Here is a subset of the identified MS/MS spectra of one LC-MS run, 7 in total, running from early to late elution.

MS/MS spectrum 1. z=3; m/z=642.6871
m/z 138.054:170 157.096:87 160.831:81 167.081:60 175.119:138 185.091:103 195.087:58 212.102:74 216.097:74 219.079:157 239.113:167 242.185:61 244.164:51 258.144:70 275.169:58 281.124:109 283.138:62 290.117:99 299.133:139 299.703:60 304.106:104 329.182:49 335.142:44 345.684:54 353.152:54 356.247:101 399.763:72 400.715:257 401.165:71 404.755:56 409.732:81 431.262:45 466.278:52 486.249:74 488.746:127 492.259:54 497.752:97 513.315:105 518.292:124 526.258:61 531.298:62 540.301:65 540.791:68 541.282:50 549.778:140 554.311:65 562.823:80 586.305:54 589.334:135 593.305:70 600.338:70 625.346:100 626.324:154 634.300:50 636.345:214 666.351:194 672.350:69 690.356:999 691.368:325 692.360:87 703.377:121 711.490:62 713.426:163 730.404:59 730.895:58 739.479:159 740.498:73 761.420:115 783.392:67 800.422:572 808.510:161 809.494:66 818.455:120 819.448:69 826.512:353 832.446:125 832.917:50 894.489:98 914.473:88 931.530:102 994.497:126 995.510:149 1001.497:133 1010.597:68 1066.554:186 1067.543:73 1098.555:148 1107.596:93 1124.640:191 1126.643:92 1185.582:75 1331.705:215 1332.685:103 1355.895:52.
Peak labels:
175.12 → y1
492.26 → y4
593.31 → y5
690.36 → y6
345.68 → y6++
818.46 → y7
409.73 → y7++
931.53 → y8
466.28 → y8++
1331.71 → y12
666.35 → y12++
730.40 → y13++
894.49 → y16++
239.11 → b2
353.15 → b3
994.50 → b9
497.75 → b9++
1107.60 → b10
832.45 → b15++
672.35 → y6-H2O
335.14 → b3-H2O
488.75 → b9-H2O++
636.35 → p-H2O+++
329.18 → int TNI
401.17 → int PSTD
Likeliest peptide: HTNIKPSTDIKPTMVSR selected as M+1 - very likely
Modified residues: none; Calculated mass: 1924.0200 Da

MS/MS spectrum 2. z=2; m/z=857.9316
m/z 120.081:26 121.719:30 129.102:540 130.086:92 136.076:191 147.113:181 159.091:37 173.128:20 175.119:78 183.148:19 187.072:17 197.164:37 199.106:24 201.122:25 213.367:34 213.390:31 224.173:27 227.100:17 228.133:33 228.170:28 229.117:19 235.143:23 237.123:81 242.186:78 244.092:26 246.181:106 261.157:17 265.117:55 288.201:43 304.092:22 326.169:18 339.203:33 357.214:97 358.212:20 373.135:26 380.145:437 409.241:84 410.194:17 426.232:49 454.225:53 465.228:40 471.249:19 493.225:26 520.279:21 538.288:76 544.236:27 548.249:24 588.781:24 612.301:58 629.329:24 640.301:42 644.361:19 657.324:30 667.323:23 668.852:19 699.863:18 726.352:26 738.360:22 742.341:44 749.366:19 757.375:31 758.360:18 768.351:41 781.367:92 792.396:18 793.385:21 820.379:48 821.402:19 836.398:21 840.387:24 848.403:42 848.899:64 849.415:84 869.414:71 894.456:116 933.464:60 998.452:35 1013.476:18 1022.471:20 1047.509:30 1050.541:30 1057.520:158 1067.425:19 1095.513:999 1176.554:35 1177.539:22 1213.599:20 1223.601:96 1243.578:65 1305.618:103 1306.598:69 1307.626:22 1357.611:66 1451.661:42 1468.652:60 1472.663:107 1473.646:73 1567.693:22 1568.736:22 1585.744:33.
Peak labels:
147.11 → y1
246.18 → y2
409.24 → y3
538.29 → y4
667.32 → y5
781.37 → y6
894.46 → y7
1057.52 → y8
1243.58 → y9
1357.61 → y10
1472.66 → y11
1585.74 → y12
793.39 → y12++
242.19 → b2
357.21 → b3
471.25 → b4
657.32 → b5
820.38 → b6
933.46 → b7
1047.51 → b8
1176.55 → b9
588.78 → b9++
1305.62 → b10
1468.65 → b11
129.10 → y1-H2O
130.09 → y1-NH3
228.17 → y2-H2O
520.28 → y4-H2O
1568.74 → y12-NH3
224.17 → b2-H2O
339.20 → b3-H2O
454.23 → b4-NH3
640.30 → b5-NH3
1451.66 → b11-NH3
792.40 → a6
848.40 → p-H2O++
848.90 → p-NH3++
373.14 → int NEE
136.08 → imm Y
159.09 → imm W
Likeliest peptide: KLDNWYLNEEYVK selected as M+1 - near certain
Modified residues: none; Calculated mass: 1712.8410 Da

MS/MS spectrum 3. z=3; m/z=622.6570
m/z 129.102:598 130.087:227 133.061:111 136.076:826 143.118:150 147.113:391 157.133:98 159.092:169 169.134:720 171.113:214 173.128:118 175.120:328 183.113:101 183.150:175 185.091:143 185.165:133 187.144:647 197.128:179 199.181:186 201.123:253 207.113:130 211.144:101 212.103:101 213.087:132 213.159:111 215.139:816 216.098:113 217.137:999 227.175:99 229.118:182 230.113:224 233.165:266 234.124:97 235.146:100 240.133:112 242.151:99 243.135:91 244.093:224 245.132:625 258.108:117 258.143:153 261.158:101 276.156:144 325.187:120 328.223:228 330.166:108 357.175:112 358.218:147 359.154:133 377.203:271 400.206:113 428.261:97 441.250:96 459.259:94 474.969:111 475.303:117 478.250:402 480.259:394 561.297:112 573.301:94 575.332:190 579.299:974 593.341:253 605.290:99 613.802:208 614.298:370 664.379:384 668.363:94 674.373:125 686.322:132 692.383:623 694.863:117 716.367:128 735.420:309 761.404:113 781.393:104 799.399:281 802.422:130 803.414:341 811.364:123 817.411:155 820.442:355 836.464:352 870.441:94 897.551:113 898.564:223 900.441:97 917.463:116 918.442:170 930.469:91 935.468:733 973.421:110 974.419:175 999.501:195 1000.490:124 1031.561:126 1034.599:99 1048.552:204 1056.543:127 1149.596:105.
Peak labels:
147.11 → y1
276.16 → y2
377.20 → y3
478.25 → y4
579.30 → y5
692.38 → y6
820.44 → y7
935.47 → y8
1048.55 → y9
1149.60 → y10
245.13 → b2
358.22 → b3
459.26 → b4
716.37 → b6
817.41 → b7
129.10 → y1-H2O
130.09 → y1-NH3
258.14 → y2-H2O
674.37 → y6-H2O
803.41 → y7-NH3
917.46 → y8-H2O
918.44 → y8-NH3
441.25 → b4-H2O
799.40 → b7-H2O
217.14 → a2
330.17 → int TLD
357.18 → int LDQ
359.15 → int TQE
Likeliest peptide: IMLTQETLDQLTTTEK selected as M+1 - near certain
Modified residues: none; Calculated mass: 1863.9499 Da

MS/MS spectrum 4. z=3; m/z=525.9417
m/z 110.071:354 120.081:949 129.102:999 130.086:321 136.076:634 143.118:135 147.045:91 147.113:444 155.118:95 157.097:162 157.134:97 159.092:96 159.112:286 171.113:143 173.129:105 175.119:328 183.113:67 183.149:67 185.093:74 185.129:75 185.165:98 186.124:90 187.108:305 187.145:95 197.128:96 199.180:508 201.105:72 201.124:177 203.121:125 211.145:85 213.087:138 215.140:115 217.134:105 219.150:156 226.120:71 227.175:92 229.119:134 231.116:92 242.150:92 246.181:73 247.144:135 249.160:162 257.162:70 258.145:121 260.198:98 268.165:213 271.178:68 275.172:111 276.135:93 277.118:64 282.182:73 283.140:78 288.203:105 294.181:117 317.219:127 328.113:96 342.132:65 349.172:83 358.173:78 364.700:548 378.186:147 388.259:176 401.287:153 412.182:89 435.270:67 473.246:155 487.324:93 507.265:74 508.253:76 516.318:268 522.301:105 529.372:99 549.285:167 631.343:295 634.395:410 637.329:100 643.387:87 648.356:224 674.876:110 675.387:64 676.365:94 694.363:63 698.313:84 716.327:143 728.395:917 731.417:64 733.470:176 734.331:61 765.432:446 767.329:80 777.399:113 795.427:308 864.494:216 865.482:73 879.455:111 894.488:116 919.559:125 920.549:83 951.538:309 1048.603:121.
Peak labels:
175.12 → y1
288.20 → y2
401.29 → y3
516.32 → y4
631.34 → y5
728.40 → y6
364.70 → y6++
276.14 → b2
734.33 → b6
271.18 → y2-NH3
358.17 → b3-NH3
716.33 → b6-H2O
328.11 → int PDD
120.08 → imm F
Likeliest peptide: QFVEETIPDDILR selected as M+1 - near certain
Modified residues: none; Calculated mass: 1573.7988 Da

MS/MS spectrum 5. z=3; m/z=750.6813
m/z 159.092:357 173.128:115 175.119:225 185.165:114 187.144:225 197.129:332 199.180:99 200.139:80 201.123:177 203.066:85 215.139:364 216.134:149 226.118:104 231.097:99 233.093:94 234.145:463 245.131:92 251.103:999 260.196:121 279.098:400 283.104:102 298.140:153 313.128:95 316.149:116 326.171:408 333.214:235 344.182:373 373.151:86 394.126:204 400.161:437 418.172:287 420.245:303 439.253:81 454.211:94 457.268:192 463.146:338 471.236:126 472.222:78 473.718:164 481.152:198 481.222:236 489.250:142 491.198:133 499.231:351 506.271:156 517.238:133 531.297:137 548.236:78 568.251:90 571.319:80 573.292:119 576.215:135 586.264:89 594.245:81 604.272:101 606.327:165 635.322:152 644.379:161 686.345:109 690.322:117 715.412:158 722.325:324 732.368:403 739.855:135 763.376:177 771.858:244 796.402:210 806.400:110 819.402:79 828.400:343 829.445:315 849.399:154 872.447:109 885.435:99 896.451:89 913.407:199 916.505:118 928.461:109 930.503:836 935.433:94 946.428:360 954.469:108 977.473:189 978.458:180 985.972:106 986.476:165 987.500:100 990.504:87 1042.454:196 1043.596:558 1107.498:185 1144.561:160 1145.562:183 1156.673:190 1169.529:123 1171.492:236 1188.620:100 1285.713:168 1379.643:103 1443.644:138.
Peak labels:
175.12 → y1
506.27 → y4
635.32 → y5
913.41 → y7
1042.45 → y8
1171.49 → y9
1443.64 → y12
722.33 → y12++
771.86 → y13++
828.40 → y14++
928.46 → y16++
985.97 → y17++
279.10 → b2
394.13 → b3
481.15 → b4
594.25 → b5
806.40 → b7
489.25 → y4-NH3
245.13 → y4-NH3++
571.32 → y5-CH4SO
686.35 → y6-CH4SO
978.46 → y8-CH4SO
1107.50 → y9-CH4SO
1379.64 → y12-CH4SO
690.32 → y12-CH4SO++
796.40 → y14-CH4SO++
819.40 → y14-H2O++
977.47 → y17-NH3++
463.15 → b4-H2O
251.10 → a2
298.14 → int DSI-H2O
316.15 → int DSI
986.48 → y17++ isotope
Likeliest peptide: DYDSIIVGSKEEYDEIM[Oxidation]AR selected as M+1 - near certain
Modified residues: oxidation on M17; Calculated mass: 2248.0205 Da; Protein match: DNA-directed RNA polymerase subunit beta' (rpoC, A0ABY0U333)

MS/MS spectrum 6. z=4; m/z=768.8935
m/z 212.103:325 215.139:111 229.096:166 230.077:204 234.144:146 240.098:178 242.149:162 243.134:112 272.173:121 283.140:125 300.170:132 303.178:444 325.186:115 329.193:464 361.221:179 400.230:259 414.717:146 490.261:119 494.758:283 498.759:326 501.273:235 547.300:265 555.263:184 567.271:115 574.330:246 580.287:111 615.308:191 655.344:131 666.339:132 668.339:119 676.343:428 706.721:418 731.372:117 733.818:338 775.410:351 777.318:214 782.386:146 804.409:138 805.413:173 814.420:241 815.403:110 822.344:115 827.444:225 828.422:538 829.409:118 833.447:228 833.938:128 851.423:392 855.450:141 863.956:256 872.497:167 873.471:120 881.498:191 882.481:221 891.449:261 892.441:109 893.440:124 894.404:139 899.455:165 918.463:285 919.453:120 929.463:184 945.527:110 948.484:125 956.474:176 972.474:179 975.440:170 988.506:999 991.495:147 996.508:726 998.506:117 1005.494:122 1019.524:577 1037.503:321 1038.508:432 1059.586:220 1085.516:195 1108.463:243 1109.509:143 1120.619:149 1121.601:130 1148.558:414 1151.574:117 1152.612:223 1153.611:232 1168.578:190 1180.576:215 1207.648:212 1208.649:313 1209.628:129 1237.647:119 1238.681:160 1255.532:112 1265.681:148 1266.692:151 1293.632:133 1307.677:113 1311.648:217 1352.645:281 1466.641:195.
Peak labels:
501.27 → y4
615.31 → y5
828.42 → y7
414.72 → y7++
899.46 → y8
996.51 → y9
498.76 → y9++
580.29 → y10++
814.42 → b14++
863.96 → b15++
1038.51 → b17++
805.41 → b14-H2O++
855.45 → b15-NH3++
948.48 → b16-NH3++
Likeliest peptide: EGKDPLYDRPITIEVWYPANVNPQEK selected as M+1 - very likely
Modified residues: none; Calculated mass: 3070.5400 Da

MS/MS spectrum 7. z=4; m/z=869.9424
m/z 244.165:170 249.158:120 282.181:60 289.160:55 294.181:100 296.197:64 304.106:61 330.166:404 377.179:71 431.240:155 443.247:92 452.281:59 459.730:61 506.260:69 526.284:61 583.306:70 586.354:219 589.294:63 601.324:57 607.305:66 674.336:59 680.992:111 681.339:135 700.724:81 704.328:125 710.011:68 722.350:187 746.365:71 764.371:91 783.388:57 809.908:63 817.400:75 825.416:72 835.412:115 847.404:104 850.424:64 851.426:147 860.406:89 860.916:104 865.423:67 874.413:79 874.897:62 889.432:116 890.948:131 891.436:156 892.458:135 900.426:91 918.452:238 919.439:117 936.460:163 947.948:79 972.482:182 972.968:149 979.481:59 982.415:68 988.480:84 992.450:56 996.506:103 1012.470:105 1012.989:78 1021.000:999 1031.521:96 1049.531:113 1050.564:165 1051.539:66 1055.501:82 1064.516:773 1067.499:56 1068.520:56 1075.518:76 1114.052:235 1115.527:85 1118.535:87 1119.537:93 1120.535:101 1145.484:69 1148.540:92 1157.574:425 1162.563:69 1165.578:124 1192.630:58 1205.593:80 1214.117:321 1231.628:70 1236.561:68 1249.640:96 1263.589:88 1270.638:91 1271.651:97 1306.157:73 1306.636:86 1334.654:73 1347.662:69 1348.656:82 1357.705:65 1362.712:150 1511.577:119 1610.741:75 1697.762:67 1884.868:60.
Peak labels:
294.18 → y2
431.24 → y3
722.35 → y5
892.46 → y7
1347.66 → y11
674.34 → y11++
890.95 → y14++
972.48 → y15++
1021.00 → y16++
680.99 → y16+++
1064.52 → y17++
710.01 → y17+++
1114.05 → y18++
1157.57 → y19++
1214.12 → y20++
1270.64 → y21++
1306.16 → y22++
330.17 → b3
443.25 → b4
601.32 → b6
764.37 → b7
865.42 → b8
936.46 → b9
1049.53 → b10
1012.47 → y16-NH3++
1055.50 → y17-H2O++
1148.54 → y19-H2O++
1205.59 → y20-NH3++
526.28 → b5-H2O
583.31 → b6-H2O
746.37 → b7-H2O
847.40 → b8-H2O
918.45 → b9-H2O
1031.52 → b10-H2O
1348.66 → y11 isotope
Likeliest peptide: TLDLTGYTAILSVSPYYNRPTQEGIYQHFK selected as M+1 - near certain
Modified residues: none; Calculated mass: 3474.7460 Da

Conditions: The origin of the sample is Maribacter sp. MAR_2009_72. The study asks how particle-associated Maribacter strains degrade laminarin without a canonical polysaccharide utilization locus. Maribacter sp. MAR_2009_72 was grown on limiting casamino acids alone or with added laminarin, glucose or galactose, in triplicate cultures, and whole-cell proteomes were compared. Sample conditions: strain: MAR_2009_72 (DSM 29384); material: cells; medium: HaHa_100V with 0.3 g/L casamino acids; treatment: galactose; dose: 2 g/L; time: harvest at OD600 0.25. For digestion, trypsin was used. Spectra from Q Exactive HF, fragmentation method HCD.